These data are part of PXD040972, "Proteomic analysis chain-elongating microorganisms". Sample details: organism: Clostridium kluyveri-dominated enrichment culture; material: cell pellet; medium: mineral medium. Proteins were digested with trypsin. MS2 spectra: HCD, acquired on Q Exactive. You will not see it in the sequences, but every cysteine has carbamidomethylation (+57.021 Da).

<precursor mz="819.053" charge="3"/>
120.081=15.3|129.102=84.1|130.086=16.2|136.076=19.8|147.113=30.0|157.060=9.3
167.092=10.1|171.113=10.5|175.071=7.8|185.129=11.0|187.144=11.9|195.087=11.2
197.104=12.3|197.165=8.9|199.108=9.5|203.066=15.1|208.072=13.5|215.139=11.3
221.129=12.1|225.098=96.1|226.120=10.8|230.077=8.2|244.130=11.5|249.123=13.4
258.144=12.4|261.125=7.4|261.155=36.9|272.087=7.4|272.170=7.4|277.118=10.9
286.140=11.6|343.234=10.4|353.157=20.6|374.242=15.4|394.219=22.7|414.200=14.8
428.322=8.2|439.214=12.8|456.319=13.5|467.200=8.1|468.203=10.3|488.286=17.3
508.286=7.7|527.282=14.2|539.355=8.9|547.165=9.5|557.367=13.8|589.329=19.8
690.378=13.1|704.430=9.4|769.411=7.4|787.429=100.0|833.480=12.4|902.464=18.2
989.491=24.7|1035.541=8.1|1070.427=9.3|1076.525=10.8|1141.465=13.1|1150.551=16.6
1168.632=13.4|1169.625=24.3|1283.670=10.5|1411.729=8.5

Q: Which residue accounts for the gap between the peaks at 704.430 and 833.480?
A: The difference is 129.050, which corresponds to glutamate (E), residue mass 129.043.

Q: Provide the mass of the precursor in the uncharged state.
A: 2454.137 Da, calculated as (m/z − 1.00728) × 3.

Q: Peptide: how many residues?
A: Number of residues: 22.

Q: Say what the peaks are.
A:
147.113	y1 +K
261.155	y2 +N
374.242	y3 +I
488.286	y4 +N
589.329	y5 +T
690.378	y6 +T
787.429	y7 +P
394.219	y7²⁺
902.464	y8 +D
989.491	y9 +S
1076.525	y10 +S
343.234	b3 +KIT
456.319	b4 +L
557.367	b5 +T
704.430	b6 +F
833.480	b7 +E
1035.541	b9 +SD
1150.551	b10 +D
129.102	y1-H2O
130.086	y1-NH3
244.130	y2-NH3
769.411	y7-H2O
539.355	b5-H2O
428.322	a4
157.060	internal SS-H2O
171.113	internal PT-CO
175.071	internal SS
187.144	internal IT-CO
199.108	internal PT
203.066	internal SD
215.139	internal IT
221.129	internal TF-CO
230.077	internal DN
249.123	internal TF
277.118	internal FE
414.200	internal PTTN
527.282	internal PTTNI
120.081	immonium F

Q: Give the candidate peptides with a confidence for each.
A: {"KITLTFESDDNDSSDPTTNINK": 0.99}

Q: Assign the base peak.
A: m/z 787.429, ion y7, the last 7 residues (PTTNINK), charge 1+.